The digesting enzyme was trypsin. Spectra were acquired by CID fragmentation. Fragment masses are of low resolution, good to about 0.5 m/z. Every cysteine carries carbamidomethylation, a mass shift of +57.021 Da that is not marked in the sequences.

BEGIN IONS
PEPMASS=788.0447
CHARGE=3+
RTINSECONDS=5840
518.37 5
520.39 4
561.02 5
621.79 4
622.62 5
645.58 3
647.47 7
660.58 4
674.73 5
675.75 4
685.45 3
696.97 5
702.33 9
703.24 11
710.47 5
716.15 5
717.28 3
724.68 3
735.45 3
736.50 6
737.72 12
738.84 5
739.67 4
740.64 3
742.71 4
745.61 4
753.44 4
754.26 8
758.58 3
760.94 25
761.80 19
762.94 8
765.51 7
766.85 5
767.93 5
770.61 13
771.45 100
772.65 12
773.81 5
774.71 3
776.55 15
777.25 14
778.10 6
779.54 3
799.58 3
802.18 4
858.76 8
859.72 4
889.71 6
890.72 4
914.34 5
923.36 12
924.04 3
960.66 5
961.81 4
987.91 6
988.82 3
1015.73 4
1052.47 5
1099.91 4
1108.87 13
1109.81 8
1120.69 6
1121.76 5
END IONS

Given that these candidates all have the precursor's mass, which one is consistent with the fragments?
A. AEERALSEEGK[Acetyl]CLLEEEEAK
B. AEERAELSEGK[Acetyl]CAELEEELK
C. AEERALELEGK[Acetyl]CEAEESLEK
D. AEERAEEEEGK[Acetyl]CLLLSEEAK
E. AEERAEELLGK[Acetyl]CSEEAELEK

AEERAELSEGK[Acetyl]CAELEEELK, choice B. The b and y ion matches total 10 for A, 18 for B, 4 for C, 3 for D and 6 for E.

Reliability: 85%
Peak annotations:
mz,ion
518.37,y4
647.47,y5
889.71,y7
960.66,y8
1120.69,y9
799.58,b7
1015.73,b9
737.72,b13(2+)
858.76,b15(2+)
923.36,b16(2+)
1108.87,b19(2+)
771.45,a7
890.72,y7 iso1
961.81,y8 iso1
1121.76,y9 iso1